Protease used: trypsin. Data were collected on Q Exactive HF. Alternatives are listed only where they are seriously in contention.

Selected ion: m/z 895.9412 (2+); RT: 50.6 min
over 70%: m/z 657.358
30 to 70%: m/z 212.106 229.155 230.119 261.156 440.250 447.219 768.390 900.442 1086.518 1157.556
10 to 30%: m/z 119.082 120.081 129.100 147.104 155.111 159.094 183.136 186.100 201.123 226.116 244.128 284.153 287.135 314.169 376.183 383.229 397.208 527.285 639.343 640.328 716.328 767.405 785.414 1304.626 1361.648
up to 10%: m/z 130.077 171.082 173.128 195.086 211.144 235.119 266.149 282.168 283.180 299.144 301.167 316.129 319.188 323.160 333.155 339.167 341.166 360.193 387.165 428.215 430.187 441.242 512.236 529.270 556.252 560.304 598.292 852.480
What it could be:
1. LSTQGFAWDQPIADNK	confident, 99%
PTMs: none
Theoretical neutral mass: 1789.8635 Da
Backbone bonds with an ion: 12 of 15
Protein match: Outer membrane protein A (L292_0183, S7Y0D3)
Organism: Acinetobacter junii
Peaks accounted for:
Imm-F: 120.081
Imm-W: 159.094
a(2)+: 173.128
b(2)+: 201.123
internal-PI: 211.144
y(2)-NH3+: 244.128
y(2)+: 261.156
internal-TQG: 287.135
internal-QGF: 333.155
y(3)+: 376.183
internal-PIAD: 397.208
y(4)+: 447.219
y(5)+: 560.304
y(6)-H2O+: 639.343
y(6)-NH3+: 640.328
y(6)+: 657.358
y(7)-H2O+: 767.405
y(7)-NH3+: 768.390
y(7)+: 785.414
y(8)+: 900.442
y(9)+: 1086.518
y(10)+: 1157.556
y(11)+: 1304.626
y(12)+: 1361.648